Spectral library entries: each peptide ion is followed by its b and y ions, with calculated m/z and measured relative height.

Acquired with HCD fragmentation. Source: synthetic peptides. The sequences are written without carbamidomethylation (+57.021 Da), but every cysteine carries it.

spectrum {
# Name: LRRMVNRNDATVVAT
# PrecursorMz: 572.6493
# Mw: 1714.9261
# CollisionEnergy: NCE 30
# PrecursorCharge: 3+
Mass I label
120.066 562 y1+
191.103 406 y2+
213.650 16 b3++
290.171 31 y3+
463.777 31 b7++
520.798 47 b8++
578.312 375 b9++
664.354 62 b11++
713.888 905 b12++
763.423 999 b13++
798.941 531 b14++
}

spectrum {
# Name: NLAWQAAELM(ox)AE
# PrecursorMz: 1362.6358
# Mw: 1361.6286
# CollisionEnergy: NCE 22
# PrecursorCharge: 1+
Mass I label
228.134 20 b2+
299.171 60 b3+
366.133 50 y3+
479.217 50 y4+
485.251 60 b4+
608.260 40 y5+
613.309 150 b5+
679.297 170 y6+
684.346 390 b6+
750.334 350 y7+
755.383 390 b7+
878.392 310 y8+
884.426 869 b8+
997.510 999 b9+
1064.472 320 y9+
1135.509 120 y10+
1144.546 829 b10+
1215.583 639 b11+
1248.593 30 y11+
}

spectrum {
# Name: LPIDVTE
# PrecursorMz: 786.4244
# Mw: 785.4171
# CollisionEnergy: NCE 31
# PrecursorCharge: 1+
Mass I label
148.060 20 y1+
211.144 529 b2+
249.108 210 y2+
324.228 130 b3+
439.255 999 b4+
463.203 30 y4+
538.324 370 b5+
639.371 120 b6+
673.340 220 y6+
}

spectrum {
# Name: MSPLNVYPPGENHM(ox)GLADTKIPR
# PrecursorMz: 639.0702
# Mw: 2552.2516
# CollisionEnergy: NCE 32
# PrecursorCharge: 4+
Mass I label
175.119 20 y1+
219.080 70 b2+
257.179 20 y4++
272.172 130 y2+
307.703 330 y5++
316.133 20 b3+
365.216 20 y6++
385.256 160 y3+
400.735 20 y7++
429.217 30 b4+
456.907 20 y12+++
513.351 50 y4+
543.260 50 b5+
551.279 120 y15+++
583.630 999 y16+++
614.398 150 y5+
627.835 30 y11++
637.984 130 y17+++
642.328 120 b6+
684.856 50 y12++
729.425 60 y6+
749.378 10 y13++
777.888 80 y14++
800.462 90 y7+
805.391 20 b7+
826.415 589 y15++
874.941 729 y16++
956.473 150 y17++
970.568 60 y9+
}

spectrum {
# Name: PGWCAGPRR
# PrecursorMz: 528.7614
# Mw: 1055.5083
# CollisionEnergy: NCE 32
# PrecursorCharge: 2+
Mass I label
155.081 220 b2+
175.119 999 y1+
341.161 240 b3+
358.685 70 y6++
428.273 50 y3+
441.706 30 b8++
451.724 290 y7++
480.235 350 y8++
485.294 120 y4+
501.191 130 b4+
556.331 200 y5+
572.229 80 b5+
629.250 40 b6+
716.362 150 y6+
882.404 280 b8+
959.463 100 y8+
}

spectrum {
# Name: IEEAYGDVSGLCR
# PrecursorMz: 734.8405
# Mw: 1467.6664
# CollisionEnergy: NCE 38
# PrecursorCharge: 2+
Mass I label
175.119 250 y1+
243.134 989 b2+
335.150 100 y2+
372.177 330 b3+
432.206 10 y8++
443.214 70 b4+
448.234 40 y3+
505.255 190 y4+
592.287 509 y5+
691.356 969 y6+
806.383 220 y7+
863.404 999 y8+
1026.467 649 y9+
1097.504 380 y10+
1226.547 340 y11+
1355.590 90 y12+
}

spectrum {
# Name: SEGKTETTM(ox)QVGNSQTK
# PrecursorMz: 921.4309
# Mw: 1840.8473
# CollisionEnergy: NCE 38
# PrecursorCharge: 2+
Mass I label
147.113 200 y1+
217.082 300 b2+
248.160 440 y2+
376.219 120 y3+
402.198 150 b4+
463.251 420 y4+
503.246 260 b5+
577.294 140 y5+
634.315 999 y6+
733.384 430 y7+
861.442 120 y8+
1109.526 130 y10+
}

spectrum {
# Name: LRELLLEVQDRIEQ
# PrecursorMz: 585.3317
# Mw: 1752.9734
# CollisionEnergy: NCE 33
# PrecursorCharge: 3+
Mass I label
147.076 300 y1+
276.119 50 y2+
369.747 40 b6++
394.698 30 y6++
399.235 70 b3+
512.319 170 b4+
545.304 100 y4+
625.403 759 b5+
660.331 549 y5+
683.396 430 b11++
738.487 519 b6+
739.938 70 b12++
788.390 899 y6+
804.459 579 b13++
867.530 999 b7+
887.458 380 y7+
966.598 110 b8+
1016.501 160 y8+
}

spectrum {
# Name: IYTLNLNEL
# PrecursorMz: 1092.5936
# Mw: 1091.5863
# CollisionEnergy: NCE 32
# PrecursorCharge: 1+
Mass I label
261.145 58 y2+
277.155 883 b2+
375.187 139 y3+
378.202 999 b3+
488.271 46 y4+
491.286 93 b4+
605.329 500 b5+
718.413 360 b6+
961.499 46 b8+
}

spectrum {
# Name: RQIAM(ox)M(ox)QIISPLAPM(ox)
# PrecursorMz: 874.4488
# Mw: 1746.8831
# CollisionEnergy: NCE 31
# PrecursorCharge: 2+
Mass I label
166.053 90 y1+
263.106 999 y2+
334.143 130 y3+
446.212 30 b7++
502.754 30 b8++
544.280 60 y5+
559.296 10 b9++
602.812 30 b10++
631.312 20 y6+
651.339 20 b11++
707.881 10 b12++
891.418 10 b7+
1004.502 40 b8+
1117.586 80 b9+
1204.618 100 b10+
1414.755 30 b12+
1485.792 200 b13+
}

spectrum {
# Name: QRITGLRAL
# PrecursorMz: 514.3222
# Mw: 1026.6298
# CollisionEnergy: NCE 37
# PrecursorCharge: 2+
Mass I label
132.102 220 y1+
203.139 180 y2+
278.664 20 b5++
285.167 250 b2+
335.206 30 b6++
359.240 100 y3+
398.251 40 b3+
413.256 519 b7++
448.775 320 b8++
450.293 110 y8++
472.324 50 y4+
499.299 100 b4+
529.346 450 y5+
556.320 260 b5+
630.393 999 y6+
669.404 310 b6+
743.477 789 y7+
}

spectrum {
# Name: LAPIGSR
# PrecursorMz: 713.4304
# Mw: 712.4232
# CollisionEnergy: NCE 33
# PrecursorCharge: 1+
Mass I label
175.119 999 y1+
282.181 749 b3+
319.172 200 y3+
395.265 225 b4+
452.287 225 b5+
529.309 799 y5+
600.346 175 y6+
}

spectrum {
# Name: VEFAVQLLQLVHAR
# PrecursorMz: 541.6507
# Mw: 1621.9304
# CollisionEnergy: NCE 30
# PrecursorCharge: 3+
Mass I label
175.119 60 y1+
229.118 999 b2+
246.156 170 y2+
362.217 20 y6++
376.187 170 b3+
383.215 420 y3+
418.759 90 y7++
447.224 110 b4+
475.301 140 y8++
482.283 330 y4+
539.330 320 y9++
546.292 50 b5+
588.864 400 y10++
595.367 330 y5+
624.383 380 y11++
674.351 30 b6+
689.398 60 b12++
697.917 819 y12++
723.426 549 y6+
762.438 240 y13++
787.435 50 b7+
836.510 490 y7+
949.594 340 y8+
1077.653 230 y9+
1176.721 40 y10+
}